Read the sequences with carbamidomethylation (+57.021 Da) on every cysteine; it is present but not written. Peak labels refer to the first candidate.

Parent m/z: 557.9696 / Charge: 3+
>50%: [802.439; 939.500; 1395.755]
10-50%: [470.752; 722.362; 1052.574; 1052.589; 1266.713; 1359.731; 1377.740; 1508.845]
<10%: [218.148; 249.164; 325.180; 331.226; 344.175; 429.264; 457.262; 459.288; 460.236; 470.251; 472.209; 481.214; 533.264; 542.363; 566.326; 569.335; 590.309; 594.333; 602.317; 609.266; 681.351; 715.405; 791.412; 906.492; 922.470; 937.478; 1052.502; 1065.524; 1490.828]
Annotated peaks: 218.148 [y2 +AK]; 459.288 [y4 +QL]; 715.405 [y6 +QQ]; 802.439 [y7 +S]; 939.500 [y8 +H]; 470.251 [y8^2]; 1052.589 [y9 +L]; 1266.713 [y11 +TL]; 1395.755 [y12 +E]; 1508.845 [y13 +L]; 922.470 [y8-17]; 1377.740 [y12-18]; 1490.828 [y13-18]; 602.317 [b5-18]; 249.164 [a2]; 457.262 [LETL internal]; 481.214 [HSQQ internal]
Rank 1: YLETLLHSQQQLAK - 99%
Modified residues: none | Elemental formula: C75H122N20O23 | Calculated monoisotopic mass: 1670.8992 Da | Share of listed intensity explained: 69% | Protein match: Sorting nexin-1 (Snx1, Q9WV80) | Organism: Mus musculus | Order not shown by the fragments: T4-L5, Q11-L12, A13-K14

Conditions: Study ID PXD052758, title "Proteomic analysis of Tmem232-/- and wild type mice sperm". Source species: Mus musculus. Sample conditions: material: sperm from caudal epididymis; time: 8 weeks old; multiplexed genotypes: Tmem232 knockout and wild type. The protease here was trypsin. Instrument = timsTOF Pro. These are deconvoluted peaks, so an ion of higher charge, the precursor included, can appear at its 1+ m/z.